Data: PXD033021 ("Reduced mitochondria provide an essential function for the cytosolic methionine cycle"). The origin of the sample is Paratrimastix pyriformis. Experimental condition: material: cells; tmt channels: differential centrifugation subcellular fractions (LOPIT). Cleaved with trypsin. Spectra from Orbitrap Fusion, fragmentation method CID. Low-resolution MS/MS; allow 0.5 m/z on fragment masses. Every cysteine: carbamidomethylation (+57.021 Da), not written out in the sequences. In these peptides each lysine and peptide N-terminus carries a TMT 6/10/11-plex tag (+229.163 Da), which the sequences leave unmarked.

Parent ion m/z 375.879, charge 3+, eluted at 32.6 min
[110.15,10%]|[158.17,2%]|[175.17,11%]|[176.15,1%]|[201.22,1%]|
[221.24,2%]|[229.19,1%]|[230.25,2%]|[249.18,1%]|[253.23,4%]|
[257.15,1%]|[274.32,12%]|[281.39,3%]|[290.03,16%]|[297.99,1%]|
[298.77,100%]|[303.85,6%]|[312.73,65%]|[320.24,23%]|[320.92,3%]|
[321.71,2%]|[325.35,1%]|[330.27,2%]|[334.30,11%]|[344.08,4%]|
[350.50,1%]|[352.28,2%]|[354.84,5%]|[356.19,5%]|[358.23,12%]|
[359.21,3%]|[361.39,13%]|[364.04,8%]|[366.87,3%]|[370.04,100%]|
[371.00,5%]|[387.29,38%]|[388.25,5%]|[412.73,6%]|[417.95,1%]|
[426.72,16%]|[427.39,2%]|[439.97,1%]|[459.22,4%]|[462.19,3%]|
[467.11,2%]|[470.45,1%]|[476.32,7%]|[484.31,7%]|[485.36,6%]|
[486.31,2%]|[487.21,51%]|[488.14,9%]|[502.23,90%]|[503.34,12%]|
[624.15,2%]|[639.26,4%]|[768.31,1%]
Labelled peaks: {"502.23": "y4", "312.73": "b3^2", "487.21": "b2", "387.29": "y3", "320.24": "y5^2", "426.72": "b5^2", "361.39": "b4-H2O^2", "358.23": "b1", "274.32": "y2", "503.34": "y4+i", "175.17": "y1", "110.15": "Imm-H", "488.14": "b2+i", "476.32": "b6^2", "484.31": "y4-H2O", "388.25": "y3+i", "639.26": "y5", "459.22": "a2", "359.21": "b1+i", "158.17": "y1-NH3"}
Best candidate: QEHDLVR
Conf.: 99%
Formula: C45[13C]4H81N14[15N]O15 | Calculated monoisotopic mass: 1124.6141 Da | Bond coverage: 6 of 6 | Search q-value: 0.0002 | Neutral mass: 1124.615 Da | Order not shown by the fragments: none